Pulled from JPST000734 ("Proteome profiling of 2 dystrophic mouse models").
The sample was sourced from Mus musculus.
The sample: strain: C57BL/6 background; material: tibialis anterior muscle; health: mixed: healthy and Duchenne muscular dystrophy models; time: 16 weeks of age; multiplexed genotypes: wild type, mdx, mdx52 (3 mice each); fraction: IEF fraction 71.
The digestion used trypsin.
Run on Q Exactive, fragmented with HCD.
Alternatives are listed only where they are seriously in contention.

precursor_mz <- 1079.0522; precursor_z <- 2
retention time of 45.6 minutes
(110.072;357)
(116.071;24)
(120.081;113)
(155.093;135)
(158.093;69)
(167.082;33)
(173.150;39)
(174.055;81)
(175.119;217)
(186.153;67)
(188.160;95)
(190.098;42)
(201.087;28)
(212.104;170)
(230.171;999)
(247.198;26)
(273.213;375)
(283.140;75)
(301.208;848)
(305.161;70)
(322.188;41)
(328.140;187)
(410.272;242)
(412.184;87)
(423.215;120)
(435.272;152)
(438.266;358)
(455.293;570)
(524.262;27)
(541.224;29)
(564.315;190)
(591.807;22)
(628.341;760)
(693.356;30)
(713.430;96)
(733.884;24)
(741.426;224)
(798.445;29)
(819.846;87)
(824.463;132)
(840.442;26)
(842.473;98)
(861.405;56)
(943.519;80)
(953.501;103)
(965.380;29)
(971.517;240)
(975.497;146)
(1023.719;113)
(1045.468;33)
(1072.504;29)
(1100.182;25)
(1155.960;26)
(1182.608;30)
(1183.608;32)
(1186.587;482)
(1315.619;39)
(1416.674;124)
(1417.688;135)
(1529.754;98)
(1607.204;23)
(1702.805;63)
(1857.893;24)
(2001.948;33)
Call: [+229.1629]-AHW[+3.9949]LTEPNPNAEELFR
P(correct): 0.90
Explained intensity: 82% | Cleavages seen: 12 of 15 | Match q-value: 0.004 | Protein match: Ryanodine receptor 1 (Ryr1, E9PZQ0) | Location: 3422-3437 | Protein's organism: Mus musculus
Marked peaks: 230.171 [intact tag], 301.208 [b1], 628.341 [b3], 1186.587 [y10], 273.213 [a1], 438.266 [b2], 110.072 [imm H], 410.272 [a2], 971.517 [b6], 741.426 [b4], 175.119 [y1], 564.315 [y4], 328.140 [internal HW[+3.9949]], 212.104 [internal PN], 435.272 [y3], 975.497 [y8], 1417.688 [y12 M+1], 824.463 [b5-H2O], 1416.674 [y12], 120.081 [imm F], 953.501 [b6-H2O], 842.473 [b5], 1529.754 [y13], 713.430 [a4], 412.184 [internal PNAE], 943.519 [a6], 283.140 [internal PNA], 305.161 [y2-NH3], 158.093 [y1-NH3], 1702.805 [y14-NH3], 861.405 [y7-NH3], 322.188 [y2], 1315.619 [y11], 1183.608 [b8 M+1], 693.356 [y5], 1182.608 [b8], 541.224 [internal PNAEE], 1072.504 [y9-NH3], 201.087 [internal AE], 591.807 [b8^2+]